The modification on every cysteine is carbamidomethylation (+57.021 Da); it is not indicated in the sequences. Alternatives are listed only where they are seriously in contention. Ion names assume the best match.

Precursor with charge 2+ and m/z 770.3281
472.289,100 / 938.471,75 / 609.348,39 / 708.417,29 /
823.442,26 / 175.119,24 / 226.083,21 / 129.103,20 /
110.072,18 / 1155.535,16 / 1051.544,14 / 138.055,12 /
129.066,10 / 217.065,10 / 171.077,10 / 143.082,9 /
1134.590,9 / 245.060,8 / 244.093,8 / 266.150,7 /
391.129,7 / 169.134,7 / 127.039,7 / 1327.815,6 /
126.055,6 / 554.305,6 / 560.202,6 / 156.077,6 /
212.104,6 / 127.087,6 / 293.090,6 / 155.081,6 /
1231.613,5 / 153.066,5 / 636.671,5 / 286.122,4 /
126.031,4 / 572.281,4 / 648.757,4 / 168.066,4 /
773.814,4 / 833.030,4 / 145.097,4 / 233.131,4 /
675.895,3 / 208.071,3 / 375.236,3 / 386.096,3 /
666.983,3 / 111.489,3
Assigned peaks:
y1+ 175.119
y3+ 375.236
y4+ 472.289
y5+ 609.348
y6+ 708.417
y7+ 823.442
y8+ 938.471
y10-CH4SO+ 1134.590
b3-H3PO4+ 244.093
b4-H3PO4+ 391.129
H immonium 110.072
Possible sequences: {"S[Phospho]SSM[Oxidation]IDDVHPTVR": "40%", "SSS[Phospho]M[Oxidation]IDDVHPTVR": "35%", "SS[Phospho]SM[Oxidation]IDDVHPTVR": "25%"}
Positional isomers that this scan does not fully resolve.
From protein: Ubiquitinyl hydrolase 1 (A0A913YUI4)
Position in protein: 1131-1143
Species: Exaiptasia diaphana
Observed mass: 1538.642 Da

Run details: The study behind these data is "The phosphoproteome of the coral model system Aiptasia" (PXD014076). Sampled organism(s): Exaiptasia diaphana. Conditions of this sample: material: whole anemones; extract: TiO2 phosphopeptide enrichment after high pH fractionation. Proteins were digested with trypsin. Fragments with a clear isotope pattern were recalculated as singly charged ions.